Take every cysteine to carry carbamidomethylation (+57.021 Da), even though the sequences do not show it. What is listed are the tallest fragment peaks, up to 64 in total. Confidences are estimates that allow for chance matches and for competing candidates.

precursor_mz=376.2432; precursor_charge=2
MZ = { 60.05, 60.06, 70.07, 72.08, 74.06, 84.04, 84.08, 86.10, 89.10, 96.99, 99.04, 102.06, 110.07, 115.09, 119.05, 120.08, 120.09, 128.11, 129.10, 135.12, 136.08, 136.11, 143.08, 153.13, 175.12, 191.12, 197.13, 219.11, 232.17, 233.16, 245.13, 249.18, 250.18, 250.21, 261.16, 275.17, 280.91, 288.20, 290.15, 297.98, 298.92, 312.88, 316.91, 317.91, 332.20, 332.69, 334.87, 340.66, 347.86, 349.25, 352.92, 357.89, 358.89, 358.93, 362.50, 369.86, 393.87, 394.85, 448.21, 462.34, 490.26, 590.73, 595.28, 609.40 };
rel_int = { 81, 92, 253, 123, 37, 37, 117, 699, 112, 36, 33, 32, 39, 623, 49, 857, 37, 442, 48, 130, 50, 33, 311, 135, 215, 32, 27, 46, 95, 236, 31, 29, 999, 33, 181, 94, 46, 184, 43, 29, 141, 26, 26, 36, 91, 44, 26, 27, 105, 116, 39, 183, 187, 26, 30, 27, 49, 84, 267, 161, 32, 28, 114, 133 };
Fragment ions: y1 +K(+6) at 153.13 | y2 +P at 250.18 | y3 +V at 349.25 | y4 +L at 462.34 | y5 +F at 609.40 | b2 +AA at 143.08 | b3 +F at 290.15 | y1-18 at 135.12 | y1-17 at 136.11 | y2-18 at 232.17 | a2 at 115.09 | int. AF-28 at 191.12 | int. VP at 197.13 | int. AF at 219.11 | int. FL-28 at 233.16 | int. FL at 261.16 | int. AFL at 332.20 | imm. P at 70.07 | imm. V at 72.08 | imm. L/I at 86.10 | imm. F at 120.08
Putative peptide: AAFLVPK(+6) (99%)
Modified residues: a heavy SILAC label on K7; Calculated monoisotopic mass: 750.4735 Da; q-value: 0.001; Source protein: RAB3 GTPase activating protein subunit 2 (Rab3gap2, E9QKE4); Protein positions: 96-102; Precursor neutral mass: 750.472 Da; Order not shown by the fragments: none

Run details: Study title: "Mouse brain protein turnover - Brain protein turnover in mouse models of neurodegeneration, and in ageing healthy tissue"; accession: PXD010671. The material is from Mus musculus. The sample: medium: heavy lysine (13C6-lysine) diet. Digest: trypsin. The instrument in this experiment was Q Exactive; ions were fragmented by HCD.